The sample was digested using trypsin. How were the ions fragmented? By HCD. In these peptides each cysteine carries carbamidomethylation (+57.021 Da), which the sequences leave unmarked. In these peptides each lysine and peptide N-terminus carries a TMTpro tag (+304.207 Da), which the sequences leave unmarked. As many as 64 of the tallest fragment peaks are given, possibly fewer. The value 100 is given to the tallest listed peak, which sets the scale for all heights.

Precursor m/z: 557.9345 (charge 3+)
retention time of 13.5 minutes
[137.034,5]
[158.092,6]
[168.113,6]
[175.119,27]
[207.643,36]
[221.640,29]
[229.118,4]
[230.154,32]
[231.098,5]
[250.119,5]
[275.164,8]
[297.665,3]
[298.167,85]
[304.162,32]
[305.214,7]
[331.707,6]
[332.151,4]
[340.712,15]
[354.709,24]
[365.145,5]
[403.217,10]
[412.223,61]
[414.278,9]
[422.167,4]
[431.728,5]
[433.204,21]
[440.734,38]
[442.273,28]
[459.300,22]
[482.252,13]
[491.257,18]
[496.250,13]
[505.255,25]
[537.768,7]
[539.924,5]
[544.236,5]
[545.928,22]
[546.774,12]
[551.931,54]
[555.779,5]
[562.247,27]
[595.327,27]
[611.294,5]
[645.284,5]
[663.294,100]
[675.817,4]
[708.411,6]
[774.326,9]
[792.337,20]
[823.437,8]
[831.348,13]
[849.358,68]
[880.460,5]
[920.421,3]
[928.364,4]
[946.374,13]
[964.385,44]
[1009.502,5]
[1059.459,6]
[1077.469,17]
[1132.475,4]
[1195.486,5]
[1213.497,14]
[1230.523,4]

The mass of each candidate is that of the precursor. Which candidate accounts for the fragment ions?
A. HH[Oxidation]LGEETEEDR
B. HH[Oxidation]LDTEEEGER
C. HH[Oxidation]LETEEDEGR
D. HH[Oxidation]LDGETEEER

HH[Oxidation]LDGETEEER, option D.

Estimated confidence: fairly high
Annotation:
663.294 → y(5)
298.167 → b(2)²⁺
849.358 → y(7)
412.223 → b(4)²⁺
551.931 → precursor-H2O³⁺
964.385 → y(8)
440.734 → b(5)²⁺
304.162 → y(2)
221.640 → b(1)²⁺
442.273 → b(1)
595.327 → b(2)
175.119 → y(1)
562.247 → y(4)
505.255 → b(6)²⁺
354.709 → b(3)²⁺
433.204 → y(3)
792.337 → y(6)
1077.469 → y(9)
1213.497 → y(10)-NH3
831.348 → y(7)-H2O
496.250 → b(6)-H2O²⁺
946.374 → y(8)-H2O
546.774 → b(7)-H2O²⁺
403.217 → b(4)-H2O²⁺
774.326 → y(6)-H2O
414.278 → a(1)
823.437 → b(4)
305.214 → tag ion
1059.459 → y(9)-H2O
158.092 → y(1)-NH3
708.411 → b(3)
544.236 → y(4)-H2O
645.284 → y(5)-H2O
1009.502 → b(6)
431.728 → b(5)-H2O²⁺
880.460 → b(5)
611.294 → b(8)-H2O²⁺
555.779 → b(7)²⁺
231.098 → internal ET
675.817 → b(9)-H2O²⁺
1230.523 → y(10)
332.151 → y(5)²⁺
229.118 → internal LD